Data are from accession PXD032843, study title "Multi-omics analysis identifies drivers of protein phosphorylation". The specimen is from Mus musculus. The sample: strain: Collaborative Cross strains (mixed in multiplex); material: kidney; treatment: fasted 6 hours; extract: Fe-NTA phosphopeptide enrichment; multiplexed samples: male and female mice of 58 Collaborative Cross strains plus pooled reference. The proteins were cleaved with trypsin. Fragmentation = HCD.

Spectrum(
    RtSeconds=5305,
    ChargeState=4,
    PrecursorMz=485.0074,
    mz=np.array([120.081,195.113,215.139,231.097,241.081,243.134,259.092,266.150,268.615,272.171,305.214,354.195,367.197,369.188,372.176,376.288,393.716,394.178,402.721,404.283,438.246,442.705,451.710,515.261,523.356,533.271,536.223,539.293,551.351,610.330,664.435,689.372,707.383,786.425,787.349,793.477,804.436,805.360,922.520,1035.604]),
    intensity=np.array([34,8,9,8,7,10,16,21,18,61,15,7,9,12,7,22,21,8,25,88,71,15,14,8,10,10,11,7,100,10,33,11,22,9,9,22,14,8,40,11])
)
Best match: [+304.2071]-VFLEELPPATPS[+79.9663]PR (almost certain, 99%)
Modified residues: a TMTpro tag on the N-terminus and phosphorylation on S12 | Molecular formula: C80[13C]7H139N18[15N]2O27P | Monoisotopic mass: 1936.0032 Da | Mass error: -1.4 ppm | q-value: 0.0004 | Source protein: Sodium-dependent phosphate transport protein 2A (Slc34a1, Q60825) | Stretches of unproven order: P8-T10, P11-S12, P13-R14
Identified fragments:
y2 272.171
y4 536.223
y4 2+ 268.615
y7 805.360
y8 2+ 451.710
b1 404.283
b2 551.351
b3 664.435
b4 793.477
b5 922.520
b6 1035.604
y4-H3PO4 438.246
y5-H3PO4 539.293
y6-H3PO4 610.330
y7-H3PO4 707.383
y7-H2O 787.349
y7-H3PO4 2+ 354.195
y7-H2O 2+ 394.178
y8-H3PO4 804.436
y8-H3PO4 2+ 402.721
y8-H2O 2+ 442.705
a1 376.288
a2 523.356
int(PP) 195.113
int(LE-CO) 215.139
int(EE-CO) 231.097
int(EE-H2O) 241.081
int(LE) 243.134
int(EE) 259.092
int(PPA) 266.150
int(PPAT) 367.197
int(LEE) 372.176
Imm-F 120.081
cleaved tag 305.214